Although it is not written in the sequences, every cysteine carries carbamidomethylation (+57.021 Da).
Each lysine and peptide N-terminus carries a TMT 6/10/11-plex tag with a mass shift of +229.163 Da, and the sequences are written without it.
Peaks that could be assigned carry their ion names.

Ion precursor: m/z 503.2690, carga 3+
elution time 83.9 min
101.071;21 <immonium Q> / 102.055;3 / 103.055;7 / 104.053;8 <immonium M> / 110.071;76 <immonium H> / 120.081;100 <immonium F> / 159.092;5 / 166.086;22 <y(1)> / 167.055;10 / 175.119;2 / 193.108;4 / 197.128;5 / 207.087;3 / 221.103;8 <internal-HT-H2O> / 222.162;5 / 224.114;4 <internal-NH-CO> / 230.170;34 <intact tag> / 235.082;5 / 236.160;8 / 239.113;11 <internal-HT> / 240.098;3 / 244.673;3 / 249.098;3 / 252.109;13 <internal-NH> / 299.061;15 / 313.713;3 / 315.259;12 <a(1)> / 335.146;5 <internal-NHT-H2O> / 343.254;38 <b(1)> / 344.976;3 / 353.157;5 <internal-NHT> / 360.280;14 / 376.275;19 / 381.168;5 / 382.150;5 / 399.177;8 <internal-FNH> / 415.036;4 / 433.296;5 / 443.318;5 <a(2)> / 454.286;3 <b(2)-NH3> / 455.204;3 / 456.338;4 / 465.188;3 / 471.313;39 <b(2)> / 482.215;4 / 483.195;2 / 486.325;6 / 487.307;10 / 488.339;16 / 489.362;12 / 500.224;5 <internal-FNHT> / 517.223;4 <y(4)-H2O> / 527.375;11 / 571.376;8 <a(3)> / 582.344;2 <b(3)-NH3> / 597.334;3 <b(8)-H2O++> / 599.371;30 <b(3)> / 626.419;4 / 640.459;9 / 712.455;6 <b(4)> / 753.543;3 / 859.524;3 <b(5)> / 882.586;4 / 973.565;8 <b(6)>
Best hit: LQQLFNHTMF (prob. 0.99)
Modified residues: only the fixed ones; Monoisotopic mass: 1506.7856 Da; Precursor neutral mass: 1506.785 Da

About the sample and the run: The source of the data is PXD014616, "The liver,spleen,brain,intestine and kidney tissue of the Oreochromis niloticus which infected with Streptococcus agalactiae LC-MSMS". The sample under study is from Oreochromis niloticus niloticus. Nile tilapia were infected with a virulent Streptococcus agalactiae strain (HN016) or its attenuated passage-derived strain (YM001), alongside uninfected controls, to study how the pathogen causes acute meningitis. Host tissues were analysed by TMT-labelled quantitative proteomics with high-pH peptide fractionation. Sample details: fraction: 10. Proteolytic enzyme: trypsin. Instrument and fragmentation method: Q Exactive, HCD.